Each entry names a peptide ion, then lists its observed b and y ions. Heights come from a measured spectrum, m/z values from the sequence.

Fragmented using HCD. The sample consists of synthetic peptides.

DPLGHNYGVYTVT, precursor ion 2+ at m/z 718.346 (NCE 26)
120.066	8	y1
213.087	2	b2
219.134	39	y2
320.182	7	y3
326.171	5	b3
427.693	8	b8 2+
477.227	27	b9 2+
483.245	10	y4
520.251	5	b5
558.759	34	b10 2+
609.283	68	b11 2+
634.294	7	b6
658.817	6	b12 2+
797.358	12	b7
854.379	19	b8
953.448	100	b9
1116.511	35	b10
1217.559	26	b11
1316.627	2	b12

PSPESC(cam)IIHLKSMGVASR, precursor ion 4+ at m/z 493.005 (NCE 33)
175.119	32	y1
185.092	78	b2
262.151	17	y2
333.188	61	y3
362.534	5	y10 3+
418.226	15	y8 2+
432.257	13	y4
474.768	9	y9 2+
489.278	85	y5
543.298	65	y10 2+
563.292	5	y15 3+
595.643	75	y16 3+
599.840	38	y11 2+
620.318	26	y6
624.654	8	y17 3+
656.382	18	y12 2+
658.250	7	b6
707.350	96	y7
736.397	18	y13 2+
779.913	97	y14 2+
835.445	100	y8
844.435	71	y15 2+
948.530	44	y9
1085.588	30	y10
1198.672	7	y11

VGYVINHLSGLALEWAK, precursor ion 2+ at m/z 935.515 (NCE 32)
147.113	41	y1
157.097	9	b2
218.150	49	y2
320.160	100	b3
404.229	70	y3
419.229	45	b4
532.313	9	b5
533.272	38	y4
612.840	19	y11 2+
646.356	26	y5
669.862	20	y12 2+
717.393	27	y6
726.404	15	y13 2+
775.938	9	y14 2+
783.415	29	b7
857.470	8	y15 2+
862.462	9	b16 2+
885.981	11	y16 2+
887.499	15	y8
896.499	33	b8
974.531	54	y9
983.531	9	b9
1040.552	10	b10
1087.615	48	y10
1153.636	22	b11
1224.674	83	y11
1337.758	16	b13
1338.716	47	y12
1451.801	23	y13
1466.800	42	b14

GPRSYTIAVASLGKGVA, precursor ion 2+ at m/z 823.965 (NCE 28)
246.145	1	y3
311.183	3	b3
374.240	12	y4
398.215	1	b4
423.727	5	b8 2+
431.261	19	y5
473.261	7	b9 2+
508.780	7	b10 2+
544.345	5	y6
552.296	8	b11 2+
561.278	2	b5
608.838	1	b12 2+
631.377	10	y7
637.349	4	b13 2+
662.326	3	b6
701.396	9	b14 2+
702.414	12	y8
729.907	70	b15 2+
775.410	10	b7
779.441	100	b16 2+
795.454	1	y16 2+
801.483	4	y9
846.447	15	b8
872.520	5	y10
945.515	29	b9
985.604	1	y11
1016.552	23	b10
1103.584	14	b11
1216.668	27	b12
1273.690	22	b13
1401.785	1	b14

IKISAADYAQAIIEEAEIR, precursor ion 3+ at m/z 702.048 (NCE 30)
175.119	16	y1
242.186	6	b2
288.203	15	y2
417.246	25	y3
430.230	4	y7 2+
431.737	5	b8 2+
467.256	7	b9 2+
488.283	21	y4
531.285	9	b10 2+
566.803	14	b11 2+
617.325	35	y5
699.404	7	b7
703.370	9	y12 2+
744.409	5	b14 2+
746.368	76	y6
859.452	100	y7
862.467	14	b8
933.504	14	b9
972.536	31	y8
996.026	5	y18 2+
1043.573	24	y9
1061.563	8	b10
1132.600	21	b11
1171.632	6	y10
1245.684	11	b12

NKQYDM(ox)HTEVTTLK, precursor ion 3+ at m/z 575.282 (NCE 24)
147.113	21	y1
243.145	21	b2
260.197	3	y2
361.245	2	y3
371.204	12	b3
464.759	8	y8 2+
467.198	11	b7 2+
517.722	16	b8 2+
534.267	2	b4
538.276	100	y9 2+
561.361	5	y5
582.243	7	b9 2+
595.790	9	y10 2+
631.777	5	b10 2+
649.294	43	b5
677.321	45	y11 2+
682.301	5	b11 2+
690.403	15	y6
732.825	57	b12 2+
741.351	66	y12 2+
789.367	11	b13 2+
791.451	22	y7
796.329	2	b6
805.398	5	y13 2+
928.510	2	y8

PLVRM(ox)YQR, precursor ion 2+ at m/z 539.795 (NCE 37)
175.119	100	y1
211.144	71	b2
303.178	7	y2
310.213	8	b3
466.241	15	y3
466.314	17	b4
491.269	6	y7 2+
776.412	7	b6
904.471	6	b7

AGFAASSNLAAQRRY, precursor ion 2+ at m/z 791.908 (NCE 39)
129.066	4	b2
182.081	1	y1
276.134	100	b3
338.182	11	y2
347.171	33	b4
418.208	8	b5
439.254	4	y7 2+
494.283	2	y3
496.275	3	y8 2+
505.241	2	b6
539.791	3	y9 2+
583.307	4	y10 2+
592.273	1	b7
618.826	3	y11 2+
622.342	1	y4
654.344	5	y12 2+
693.379	2	y5
701.371	5	b14 2+
706.315	1	b8
727.879	4	y13 2+
756.389	3	y14 2+
764.416	3	y6
819.400	1	b9
877.500	2	y7
991.543	2	y8
1078.575	3	y9
1165.607	5	y10
1236.644	3	y11
1245.633	1	b13
1307.682	2	y12

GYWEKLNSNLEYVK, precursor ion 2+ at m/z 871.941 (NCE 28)
147.113	39	y1
221.092	11	b2
246.181	41	y2
407.171	53	b3
409.245	46	y3
489.738	1	b8 2+
536.214	42	b4
538.287	23	y4
540.290	3	y9 2+
546.759	3	b9 2+
603.301	8	b10 2+
604.338	37	y10 2+
651.371	8	y5
664.309	9	b5
667.822	14	b11 2+
668.859	26	y11 2+
749.354	9	b12 2+
761.899	69	y12 2+
765.414	13	y6
777.393	59	b6
798.888	5	b13 2+
843.430	8	y13 2+
852.446	34	y7
891.436	18	b7
966.489	92	y8
978.468	4	b8
1079.573	100	y9
1092.511	6	b9
1205.595	8	b10
1207.668	49	y10
1334.638	25	b11
1336.711	29	y11
1497.701	13	b12
1522.790	5	y12
1596.769	11	b13